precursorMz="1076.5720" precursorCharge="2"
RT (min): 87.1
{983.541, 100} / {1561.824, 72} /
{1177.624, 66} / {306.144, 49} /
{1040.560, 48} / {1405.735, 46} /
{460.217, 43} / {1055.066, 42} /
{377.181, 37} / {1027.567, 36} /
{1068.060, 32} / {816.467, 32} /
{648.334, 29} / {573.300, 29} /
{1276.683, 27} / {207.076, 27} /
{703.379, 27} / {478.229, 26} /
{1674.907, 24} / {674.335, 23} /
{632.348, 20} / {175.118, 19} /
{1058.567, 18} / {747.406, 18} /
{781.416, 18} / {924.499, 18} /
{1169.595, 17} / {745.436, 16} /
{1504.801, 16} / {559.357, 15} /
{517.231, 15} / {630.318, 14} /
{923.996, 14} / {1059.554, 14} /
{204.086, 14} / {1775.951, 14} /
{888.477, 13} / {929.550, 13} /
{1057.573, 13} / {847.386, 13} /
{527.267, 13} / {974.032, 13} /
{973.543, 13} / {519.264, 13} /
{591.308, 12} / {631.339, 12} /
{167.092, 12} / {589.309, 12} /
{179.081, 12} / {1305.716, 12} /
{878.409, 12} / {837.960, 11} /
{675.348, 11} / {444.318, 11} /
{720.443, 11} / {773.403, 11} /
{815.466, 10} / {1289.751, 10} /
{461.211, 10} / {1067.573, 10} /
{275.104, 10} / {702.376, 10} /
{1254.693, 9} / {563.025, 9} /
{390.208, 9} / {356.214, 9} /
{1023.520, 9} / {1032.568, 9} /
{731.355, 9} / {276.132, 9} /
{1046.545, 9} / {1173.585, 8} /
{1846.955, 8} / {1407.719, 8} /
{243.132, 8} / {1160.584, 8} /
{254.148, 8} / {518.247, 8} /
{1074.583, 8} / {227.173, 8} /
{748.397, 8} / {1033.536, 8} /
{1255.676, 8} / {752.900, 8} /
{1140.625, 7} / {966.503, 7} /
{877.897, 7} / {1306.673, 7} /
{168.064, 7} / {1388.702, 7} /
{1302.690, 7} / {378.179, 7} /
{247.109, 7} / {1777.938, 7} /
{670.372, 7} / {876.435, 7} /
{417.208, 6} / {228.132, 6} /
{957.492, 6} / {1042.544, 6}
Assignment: (+43.01)-YVATLGVEVHPLVFHTNRG
Match confidence: high
Chemical formula: C98H150N28O27
Cleavages seen: 11 of 18
From protein: GTP-binding nuclear protein Ran (RAN, P62826)
Position in protein: 39-57
Residues whose order the peaks leave open: P11-V13, F14-G19
Fragment matches: 179.081 (a1+); 207.076 (b1+); 306.144 (b2+); 377.181 (b3+); 460.217 (b4-H2O+); 478.229 (b4+); 573.300 (b5-H2O+); 589.309 (y10++); 591.308 (b5+); 630.318 (b6-H2O+); 648.334 (b6+); 702.376 (b13-H2O++); 703.379 (y12++); 731.355 (y6+); 747.406 (b7+); 752.900 (y13++); 781.416 (y14++); 837.960 (y15++); 876.435 (b8+); 888.477 (y16++); 923.996 (y17++); 924.499 (y17++ 13C); 957.492 (b9-H2O+); 973.543 (y18++); 1023.520 (y9-NH3+); 1040.560 (y9+); 1067.573 (prec-H2O++); 1068.060 (prec-NH3++); 1160.584 (y10-NH3+); 1177.624 (y10+); 1276.683 (y11+); 1388.702 (y12-NH3+); 1405.735 (y12+); 1504.801 (y13+); 1561.824 (y14+); 1674.907 (y15+); 1775.951 (y16+)

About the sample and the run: The sample derives from Homo sapiens. Experimental condition: strain: NB4; material: cells; medium: RPMI-1640; method: label-free nanoLC-MS/MS, Q Exactive, Top10 HCD. Fragmentation by HCD.